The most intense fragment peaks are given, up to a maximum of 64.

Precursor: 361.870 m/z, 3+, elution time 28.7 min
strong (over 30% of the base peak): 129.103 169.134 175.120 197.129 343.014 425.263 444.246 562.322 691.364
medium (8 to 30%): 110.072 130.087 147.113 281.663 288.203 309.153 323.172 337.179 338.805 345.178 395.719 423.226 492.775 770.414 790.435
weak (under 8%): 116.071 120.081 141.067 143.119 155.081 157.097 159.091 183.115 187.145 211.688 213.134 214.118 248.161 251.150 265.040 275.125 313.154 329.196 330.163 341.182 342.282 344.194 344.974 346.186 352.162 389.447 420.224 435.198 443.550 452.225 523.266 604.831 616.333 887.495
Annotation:
  175.120 y1
  288.203 y2
  425.263 y3
  213.134 y3++
  562.322 y4
  281.663 y4++
  691.364 y5
  346.186 y5++
  790.435 y6
  395.719 y6++
  444.246 y7++
  492.775 y8++
  197.129 b2
  337.179 y5-H2O++
  169.134 a2
  251.150 int HL
  275.125 int HH
  423.226 int PPVE
  110.072 imm H
Proposed sequence: VPPVEHHLR 90%
Modifications: none
Formula: C49H78N16O12
Cleavages seen: 8 of 8
Protein's organism: Homo sapiens
Residues the ladder does not order: none

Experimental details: Organism: Homo sapiens. Fragmentation was done with HCD.